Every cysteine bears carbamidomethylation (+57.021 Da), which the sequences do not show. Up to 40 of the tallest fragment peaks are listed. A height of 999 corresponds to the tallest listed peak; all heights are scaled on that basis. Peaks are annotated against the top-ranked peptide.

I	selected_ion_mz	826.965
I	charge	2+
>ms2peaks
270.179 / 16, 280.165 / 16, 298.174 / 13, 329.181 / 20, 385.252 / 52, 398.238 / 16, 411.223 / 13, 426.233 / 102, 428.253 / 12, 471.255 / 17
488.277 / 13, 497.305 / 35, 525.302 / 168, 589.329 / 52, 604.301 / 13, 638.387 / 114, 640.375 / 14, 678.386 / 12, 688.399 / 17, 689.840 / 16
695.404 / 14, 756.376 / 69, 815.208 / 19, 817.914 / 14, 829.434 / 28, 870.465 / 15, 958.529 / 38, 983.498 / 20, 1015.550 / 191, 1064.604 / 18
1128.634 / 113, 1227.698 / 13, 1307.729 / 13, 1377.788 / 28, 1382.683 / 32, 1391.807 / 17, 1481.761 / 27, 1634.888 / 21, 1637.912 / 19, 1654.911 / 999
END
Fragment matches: 1015.550 is y11, 525.302 is b5, 638.387 is b6, 1128.634 is y12, 426.233 is b4, 589.329 is y6, 958.529 is y10, 497.305 is a5, 329.181 is y3-NH3, 1064.604 is b11, 471.255 is y5-NH3, 688.399 is y7, 270.179 is a3, 398.238 is a4, 280.165 is b3-H2O, 695.404 is b7, 488.277 is y5, 1227.698 is y13, 298.174 is b3, 1307.729 is b14, 678.386 is y14++
Best match: PSLQVIGGNVVTAAQAK
Conf.: high, 99%
Runners-up: nothing close
PTMs: none; Chemical formula: C72H125N21O23; Bonds covered: 9 of 16; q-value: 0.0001; From protein: Inosine-5'-monophosphate dehydrogenase 2 (Impdh2, P24547); Taxon: Mus musculus; Peptide ends: one end was not made by the enzyme

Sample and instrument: Source organism: Mus musculus. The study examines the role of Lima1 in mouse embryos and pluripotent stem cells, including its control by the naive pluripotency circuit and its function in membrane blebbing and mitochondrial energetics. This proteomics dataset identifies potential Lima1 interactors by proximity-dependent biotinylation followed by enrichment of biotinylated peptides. Recorded for this sample: treatment: proximity-dependent biotinylation of Lima1 interactors; extract: anti-biotin antibody enrichment of biotinylated peptides. The digest was prepared with trypsin. Tandem mass spectra were obtained on timsTOF Pro. These are deconvoluted peaks, so an ion of higher charge, the precursor included, can appear at its 1+ m/z.